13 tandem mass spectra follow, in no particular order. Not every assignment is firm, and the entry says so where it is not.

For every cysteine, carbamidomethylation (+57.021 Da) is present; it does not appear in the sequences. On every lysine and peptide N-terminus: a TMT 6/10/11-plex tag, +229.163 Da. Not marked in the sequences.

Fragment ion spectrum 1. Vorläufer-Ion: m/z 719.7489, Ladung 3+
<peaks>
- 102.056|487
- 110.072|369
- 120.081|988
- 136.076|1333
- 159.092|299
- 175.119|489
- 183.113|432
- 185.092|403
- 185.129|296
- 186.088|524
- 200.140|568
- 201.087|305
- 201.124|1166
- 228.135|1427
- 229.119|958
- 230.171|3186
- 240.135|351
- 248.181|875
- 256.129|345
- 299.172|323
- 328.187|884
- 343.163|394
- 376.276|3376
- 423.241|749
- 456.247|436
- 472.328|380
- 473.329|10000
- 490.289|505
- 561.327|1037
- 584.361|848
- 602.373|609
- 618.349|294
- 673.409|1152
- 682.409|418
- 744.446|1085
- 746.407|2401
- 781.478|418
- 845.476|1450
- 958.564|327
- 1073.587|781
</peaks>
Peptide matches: not identified

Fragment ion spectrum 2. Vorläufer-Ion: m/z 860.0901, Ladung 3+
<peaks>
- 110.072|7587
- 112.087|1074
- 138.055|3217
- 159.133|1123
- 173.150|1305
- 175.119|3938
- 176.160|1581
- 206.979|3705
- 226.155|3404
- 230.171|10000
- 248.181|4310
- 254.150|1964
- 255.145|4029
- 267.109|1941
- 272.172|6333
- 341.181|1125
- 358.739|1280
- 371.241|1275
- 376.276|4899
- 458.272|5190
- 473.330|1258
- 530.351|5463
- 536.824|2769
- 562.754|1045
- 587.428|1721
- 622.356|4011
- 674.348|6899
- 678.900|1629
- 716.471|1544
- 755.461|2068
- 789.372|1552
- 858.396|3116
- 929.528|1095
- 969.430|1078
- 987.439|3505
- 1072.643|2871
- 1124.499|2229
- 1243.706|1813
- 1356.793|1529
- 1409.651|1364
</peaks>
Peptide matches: none found

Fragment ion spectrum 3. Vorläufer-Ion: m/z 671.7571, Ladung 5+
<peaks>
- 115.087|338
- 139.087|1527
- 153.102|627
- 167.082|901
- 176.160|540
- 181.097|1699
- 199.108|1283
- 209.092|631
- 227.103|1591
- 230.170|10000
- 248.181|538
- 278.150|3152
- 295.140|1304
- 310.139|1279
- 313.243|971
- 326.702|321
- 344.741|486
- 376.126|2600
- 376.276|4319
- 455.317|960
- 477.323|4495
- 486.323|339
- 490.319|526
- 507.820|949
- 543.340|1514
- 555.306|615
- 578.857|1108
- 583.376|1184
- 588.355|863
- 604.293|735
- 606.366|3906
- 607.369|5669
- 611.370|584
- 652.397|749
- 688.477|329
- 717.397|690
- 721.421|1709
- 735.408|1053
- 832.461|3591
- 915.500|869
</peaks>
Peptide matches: no confident match

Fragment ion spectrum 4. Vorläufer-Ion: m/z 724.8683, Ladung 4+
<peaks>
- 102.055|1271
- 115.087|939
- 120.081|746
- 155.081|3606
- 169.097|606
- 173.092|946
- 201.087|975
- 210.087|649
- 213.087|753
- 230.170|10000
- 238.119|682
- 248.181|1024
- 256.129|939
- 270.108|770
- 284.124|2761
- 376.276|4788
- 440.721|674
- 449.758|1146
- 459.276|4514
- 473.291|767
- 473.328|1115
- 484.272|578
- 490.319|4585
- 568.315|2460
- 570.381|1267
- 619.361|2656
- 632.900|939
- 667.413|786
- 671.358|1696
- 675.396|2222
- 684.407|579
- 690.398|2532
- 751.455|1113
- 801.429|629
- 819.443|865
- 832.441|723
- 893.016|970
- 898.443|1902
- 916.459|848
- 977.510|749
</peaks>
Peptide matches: no reliable match

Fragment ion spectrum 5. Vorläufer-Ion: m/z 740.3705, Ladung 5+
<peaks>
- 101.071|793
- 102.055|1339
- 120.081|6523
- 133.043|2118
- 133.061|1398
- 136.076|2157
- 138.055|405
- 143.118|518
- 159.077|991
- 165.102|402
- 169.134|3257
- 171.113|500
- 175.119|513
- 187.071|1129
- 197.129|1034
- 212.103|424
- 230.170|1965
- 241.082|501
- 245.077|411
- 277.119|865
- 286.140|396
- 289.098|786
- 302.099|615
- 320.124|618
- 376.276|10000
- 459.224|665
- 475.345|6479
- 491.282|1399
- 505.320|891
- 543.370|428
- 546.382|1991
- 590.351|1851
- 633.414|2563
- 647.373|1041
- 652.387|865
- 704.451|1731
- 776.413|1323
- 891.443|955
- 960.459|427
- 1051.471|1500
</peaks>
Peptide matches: not identified

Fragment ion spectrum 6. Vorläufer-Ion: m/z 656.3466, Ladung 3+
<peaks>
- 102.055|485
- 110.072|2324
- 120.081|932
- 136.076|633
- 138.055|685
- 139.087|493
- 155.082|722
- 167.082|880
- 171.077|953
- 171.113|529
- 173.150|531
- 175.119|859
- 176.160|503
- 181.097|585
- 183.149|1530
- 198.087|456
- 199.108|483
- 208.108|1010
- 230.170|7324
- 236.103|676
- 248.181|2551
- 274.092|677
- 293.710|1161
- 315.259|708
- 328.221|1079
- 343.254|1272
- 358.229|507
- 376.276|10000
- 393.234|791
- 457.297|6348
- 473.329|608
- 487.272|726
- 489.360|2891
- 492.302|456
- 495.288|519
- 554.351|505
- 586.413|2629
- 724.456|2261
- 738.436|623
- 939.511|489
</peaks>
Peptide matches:
1. INPPSSGGTSSS[+79.9663]PIK (prob. 80%)
2. INPPSSGGTSS[+79.9663]SPIK (prob. 10%)
3. INPPSSGGTS[+79.9663]SSPIK (prob. 5%)
Too few site-determining ions to place the modification firmly.
Peak assignments for the first candidate:
y1	376.276
y2	489.360
y3	586.413
y3++	293.710
b1	343.254
b2	457.297
b3	554.351
b5	738.436
b8	939.511
y4-H3PO4++	328.221
a1	315.259
tag ion	230.170

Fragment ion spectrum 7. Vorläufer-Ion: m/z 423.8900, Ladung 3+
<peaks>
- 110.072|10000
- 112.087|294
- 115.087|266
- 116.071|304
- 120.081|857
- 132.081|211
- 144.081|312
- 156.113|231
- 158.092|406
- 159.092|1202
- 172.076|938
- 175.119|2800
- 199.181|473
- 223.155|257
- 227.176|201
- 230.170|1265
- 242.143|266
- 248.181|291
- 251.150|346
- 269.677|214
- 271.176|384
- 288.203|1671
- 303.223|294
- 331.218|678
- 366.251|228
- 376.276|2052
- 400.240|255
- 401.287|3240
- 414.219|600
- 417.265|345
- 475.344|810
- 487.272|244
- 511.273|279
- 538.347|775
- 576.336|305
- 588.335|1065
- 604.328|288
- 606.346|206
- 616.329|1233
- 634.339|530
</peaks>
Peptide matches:
1. TS[+79.9663]SFHLLR (prob. 60%)
2. TSS[+79.9663]FHLLR (prob. 35%)
Too few site-determining ions to place the modification firmly.
Peak assignments for the first candidate:
y1	175.119
y2	288.203
y3	401.287
y4	538.347
y4++	269.677
b1	331.218
y1-NH3	158.092
y2-NH3	271.176
b2-H3PO4	400.240
b3-H3PO4	487.272
b4-H3PO4	634.339
a1	303.223
int(LL-CO)	199.181
int(HL-CO)	223.155
int(LL)	227.176
int(HL)	251.150
H immonium	110.072
R-NH3 immonium	112.087
F immonium	120.081
tag ion	230.170

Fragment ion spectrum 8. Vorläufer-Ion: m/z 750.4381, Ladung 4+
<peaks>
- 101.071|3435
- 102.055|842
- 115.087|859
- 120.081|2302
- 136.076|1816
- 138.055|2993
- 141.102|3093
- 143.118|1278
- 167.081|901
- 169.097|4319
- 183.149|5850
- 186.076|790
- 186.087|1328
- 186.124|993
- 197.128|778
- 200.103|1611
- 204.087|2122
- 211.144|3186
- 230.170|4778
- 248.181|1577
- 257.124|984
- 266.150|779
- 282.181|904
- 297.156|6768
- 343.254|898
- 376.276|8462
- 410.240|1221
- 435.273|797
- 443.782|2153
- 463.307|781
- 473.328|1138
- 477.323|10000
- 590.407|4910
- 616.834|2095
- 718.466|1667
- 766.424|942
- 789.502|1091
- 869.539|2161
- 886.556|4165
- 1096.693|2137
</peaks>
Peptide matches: not identified

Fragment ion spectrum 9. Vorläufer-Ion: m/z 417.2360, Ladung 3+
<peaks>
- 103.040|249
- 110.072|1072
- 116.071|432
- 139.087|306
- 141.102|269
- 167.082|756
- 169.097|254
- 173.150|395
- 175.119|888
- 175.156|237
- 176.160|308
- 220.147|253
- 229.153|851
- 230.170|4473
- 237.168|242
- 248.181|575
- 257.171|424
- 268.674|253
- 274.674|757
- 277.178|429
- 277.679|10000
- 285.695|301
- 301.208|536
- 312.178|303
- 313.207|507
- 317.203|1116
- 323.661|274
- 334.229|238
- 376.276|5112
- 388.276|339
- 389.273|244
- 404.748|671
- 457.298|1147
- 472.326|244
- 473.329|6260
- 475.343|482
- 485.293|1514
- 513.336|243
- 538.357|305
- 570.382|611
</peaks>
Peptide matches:
1. SVS[+79.9663]PPPK (prob. 98%)
Matched intensity: 46%
Peak assignments:
y1	376.276
y2	473.329
y2++	237.168
y3	570.382
y3++	285.695
b1	317.203
y3-NH3++	277.178
b3-H3PO4	485.293
a2	388.276
tag ion	230.170

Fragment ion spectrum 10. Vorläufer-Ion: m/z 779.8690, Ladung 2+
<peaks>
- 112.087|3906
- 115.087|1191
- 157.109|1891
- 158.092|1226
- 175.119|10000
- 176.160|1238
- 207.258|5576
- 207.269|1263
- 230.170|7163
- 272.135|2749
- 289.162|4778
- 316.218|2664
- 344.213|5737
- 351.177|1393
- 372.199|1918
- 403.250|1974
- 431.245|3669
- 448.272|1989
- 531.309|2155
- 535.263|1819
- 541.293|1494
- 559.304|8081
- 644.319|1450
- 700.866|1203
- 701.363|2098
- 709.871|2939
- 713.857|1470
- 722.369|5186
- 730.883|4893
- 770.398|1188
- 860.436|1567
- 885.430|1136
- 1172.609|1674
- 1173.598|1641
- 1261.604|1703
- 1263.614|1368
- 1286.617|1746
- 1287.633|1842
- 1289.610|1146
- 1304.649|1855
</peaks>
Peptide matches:
1. NSQPNRYT[+79.9663]NR (prob. 99%)
Matched intensity: 64%
Peak assignments:
y1	175.119
y2	289.162
b1	344.213
b2	431.245
b3	559.304
b5	770.398
y1-H2O	157.109
y1-NH3	158.092
y2-NH3	272.135
y3-H3PO4	372.199
y4-H3PO4	535.263
b3-H2O	541.293
b8-H3PO4	1172.609
a1	316.218
a2	403.250
a3	531.309
p-H3PO4++	730.883
R-NH3 immonium	112.087
tag ion	230.170
b8-H3PO4 13C	1173.598

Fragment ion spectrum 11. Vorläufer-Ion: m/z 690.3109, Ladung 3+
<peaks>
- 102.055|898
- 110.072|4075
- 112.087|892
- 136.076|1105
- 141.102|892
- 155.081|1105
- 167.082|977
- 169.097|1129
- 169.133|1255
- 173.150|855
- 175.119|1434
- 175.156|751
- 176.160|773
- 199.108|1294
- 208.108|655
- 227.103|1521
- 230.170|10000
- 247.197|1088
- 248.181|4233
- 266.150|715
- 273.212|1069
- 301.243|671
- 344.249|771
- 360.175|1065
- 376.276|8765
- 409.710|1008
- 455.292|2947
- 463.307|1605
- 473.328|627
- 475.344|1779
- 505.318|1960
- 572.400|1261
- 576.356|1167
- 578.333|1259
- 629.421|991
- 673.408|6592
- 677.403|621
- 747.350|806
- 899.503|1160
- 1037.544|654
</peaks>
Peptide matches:
1. RS[+79.9663]PS[+79.9663]VSS[+79.9663]PEPAEK (prob. 70%)
2. RS[+79.9663]PS[+79.9663]VS[+79.9663]SPEPAEK (prob. 25%)
Too few site-determining ions to place the modification firmly.
Peak assignments for the first candidate:
y1	376.276
y2	505.318
y3	576.356
y4	673.408
y6	899.503
b2-H3PO4	455.292
b4-H3PO4++	360.175
b5-H3PO4++	409.710
E immonium	102.055
R-NH3 immonium	112.087
tag ion	230.170

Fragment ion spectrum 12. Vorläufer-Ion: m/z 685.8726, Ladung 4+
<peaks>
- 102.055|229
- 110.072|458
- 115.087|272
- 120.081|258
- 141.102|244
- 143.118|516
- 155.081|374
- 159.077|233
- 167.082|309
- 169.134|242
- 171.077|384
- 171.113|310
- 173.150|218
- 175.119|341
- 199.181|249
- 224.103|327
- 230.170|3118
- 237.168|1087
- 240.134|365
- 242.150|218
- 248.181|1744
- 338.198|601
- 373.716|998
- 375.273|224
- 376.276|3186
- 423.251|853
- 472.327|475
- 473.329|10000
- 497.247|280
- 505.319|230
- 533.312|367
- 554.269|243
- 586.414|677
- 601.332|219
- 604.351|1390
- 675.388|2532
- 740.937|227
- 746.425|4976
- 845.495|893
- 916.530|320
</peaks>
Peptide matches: no confident match

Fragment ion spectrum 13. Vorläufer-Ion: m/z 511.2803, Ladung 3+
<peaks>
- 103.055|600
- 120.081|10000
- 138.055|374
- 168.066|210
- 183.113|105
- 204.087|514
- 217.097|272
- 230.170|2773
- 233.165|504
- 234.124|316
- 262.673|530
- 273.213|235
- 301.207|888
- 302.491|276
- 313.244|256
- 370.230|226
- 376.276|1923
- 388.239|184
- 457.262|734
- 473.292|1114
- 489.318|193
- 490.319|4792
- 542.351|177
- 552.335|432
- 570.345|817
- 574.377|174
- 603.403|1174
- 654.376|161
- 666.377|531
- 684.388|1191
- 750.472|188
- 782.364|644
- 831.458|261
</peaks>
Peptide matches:
1. ASS[+79.9663]LNFLNK (prob. 90%)
2. AS[+79.9663]SLNFLNK (prob. 5%)
Too few site-determining ions to place the modification firmly.
Matched intensity: 83%
Peak assignments for the first candidate:
y1	376.276
y2	490.319
y3	603.403
y4	750.472
b1	301.207
b2	388.239
b5	782.364
y2-NH3	473.292
b2-H2O	370.230
b3-H3PO4	457.262
b4-H3PO4	570.345
b5-H3PO4	684.388
b6-H3PO4	831.458
a1	273.213
F immonium	120.081
tag ion	230.170

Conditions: This sample is of Homo sapiens origin. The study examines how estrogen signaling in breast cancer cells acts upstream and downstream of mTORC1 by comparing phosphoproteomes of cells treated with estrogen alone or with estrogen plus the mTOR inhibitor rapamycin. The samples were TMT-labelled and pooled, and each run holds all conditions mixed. Cells digested with trypsin, TMT-labelled, phosphopeptide-enriched and fractionated; LC-MS/MS on a Q Exactive. The measurements were made on Q Exactive.